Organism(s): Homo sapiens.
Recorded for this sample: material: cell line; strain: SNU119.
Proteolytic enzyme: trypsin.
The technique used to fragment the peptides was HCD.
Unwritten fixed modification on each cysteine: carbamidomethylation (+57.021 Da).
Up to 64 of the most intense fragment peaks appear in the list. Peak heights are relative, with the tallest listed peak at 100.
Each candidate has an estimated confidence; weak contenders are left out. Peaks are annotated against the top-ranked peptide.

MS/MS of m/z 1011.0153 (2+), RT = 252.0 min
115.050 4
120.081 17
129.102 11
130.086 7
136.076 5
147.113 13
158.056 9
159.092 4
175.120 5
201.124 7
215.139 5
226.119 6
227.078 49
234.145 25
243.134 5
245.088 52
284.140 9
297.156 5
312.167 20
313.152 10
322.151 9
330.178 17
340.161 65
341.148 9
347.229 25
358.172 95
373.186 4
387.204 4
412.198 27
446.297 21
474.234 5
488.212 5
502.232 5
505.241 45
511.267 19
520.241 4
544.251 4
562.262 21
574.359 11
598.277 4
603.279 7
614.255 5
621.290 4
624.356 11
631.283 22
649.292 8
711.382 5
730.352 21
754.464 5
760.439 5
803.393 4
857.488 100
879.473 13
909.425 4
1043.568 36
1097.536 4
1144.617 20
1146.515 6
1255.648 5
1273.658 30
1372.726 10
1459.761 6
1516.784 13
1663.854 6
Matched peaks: 147.113 is y1, 234.145 is y2, 347.229 is y3, 446.297 is y4, 574.359 is y5, 760.439 is y6, 857.488 is y7, 1043.568 is y8, 1144.617 is y9, 1273.658 is y10, 1372.726 is y11, 1459.761 is y12, 1516.784 is y13, 1663.854 is y14, 158.056 is b1, 245.088 is b2, 358.172 is b3, 505.241 is b4, 562.262 is b5, 649.292 is b6, 129.102 is y1-H2O, 130.086 is y1-NH3, 1255.648 is y10-H2O, 227.078 is b2-H2O, 340.161 is b3-H2O, 341.148 is b3-NH3, 488.212 is b4-NH3, 544.251 is b5-H2O, 631.283 is b6-H2O, 730.352 is b7-H2O, 1146.515 is b10-H2O, 330.178 is a3, 201.124 is internal-SL, 284.140 is internal-WP, 412.198 is internal-PWQ, 511.267 is internal-PWQV, 598.277 is internal-WPWQ, 711.382 is internal-PWQVLS, 120.081 is imm. F, 159.092 is imm. W
Peptide candidates:
1. [Carbamyl]-NSLFGSVETWPWQVLSK (prob. 0.99)
Calculated mass: 2020.0054 Da
Mass error: +5.3 ppm
Backbone bonds with an ion: 16 of 16
Residues whose order the peaks leave open: none